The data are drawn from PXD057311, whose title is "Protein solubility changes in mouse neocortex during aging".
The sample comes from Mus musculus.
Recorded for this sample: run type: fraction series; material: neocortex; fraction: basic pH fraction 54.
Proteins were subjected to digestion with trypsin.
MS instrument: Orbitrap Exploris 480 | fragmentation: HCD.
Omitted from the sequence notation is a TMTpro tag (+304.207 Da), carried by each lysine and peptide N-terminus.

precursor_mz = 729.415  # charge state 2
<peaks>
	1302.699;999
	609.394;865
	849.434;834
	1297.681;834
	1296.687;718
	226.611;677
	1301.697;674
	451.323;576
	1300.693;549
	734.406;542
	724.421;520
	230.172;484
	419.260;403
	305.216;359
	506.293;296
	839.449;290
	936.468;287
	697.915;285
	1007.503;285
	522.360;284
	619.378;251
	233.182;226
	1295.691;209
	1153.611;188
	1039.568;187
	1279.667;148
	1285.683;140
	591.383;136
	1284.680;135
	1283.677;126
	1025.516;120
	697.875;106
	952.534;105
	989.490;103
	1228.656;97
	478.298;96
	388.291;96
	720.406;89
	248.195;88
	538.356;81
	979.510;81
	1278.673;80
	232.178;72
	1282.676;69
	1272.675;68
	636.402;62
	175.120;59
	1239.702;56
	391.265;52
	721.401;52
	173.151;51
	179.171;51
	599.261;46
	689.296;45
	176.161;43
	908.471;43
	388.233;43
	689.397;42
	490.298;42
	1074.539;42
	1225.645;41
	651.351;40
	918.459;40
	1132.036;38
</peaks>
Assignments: 451.323 y(1); 522.360 y(2); 609.394 y(3); 724.421 y(4); 839.449 y(5); 952.534 y(6); 1039.568 y(7); 419.260 b(1); 506.293 b(2); 619.378 b(3); 734.406 b(4); 849.434 b(5); 936.468 b(6); 1007.503 b(7); 918.459 b(6)-H2O; 989.490 b(7)-H2O; 391.265 a(1); 478.298 a(2); 591.383 a(3); 908.471 a(6); 979.510 a(7); 720.406 parent-H2O(2+); 305.216 cleaved tag
Top candidate: NSLDDSAK
Estimated confidence: high, 99%
Other contenders: -
Modifications: only the fixed ones
Intensity explained: 46%
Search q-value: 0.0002
From protein: Signal peptidase complex subunit 2 (Spcs2, Q9CYN2)
Position in protein: 58-65
Organism: Mus musculus
Measured neutral mass: 1456.815 Da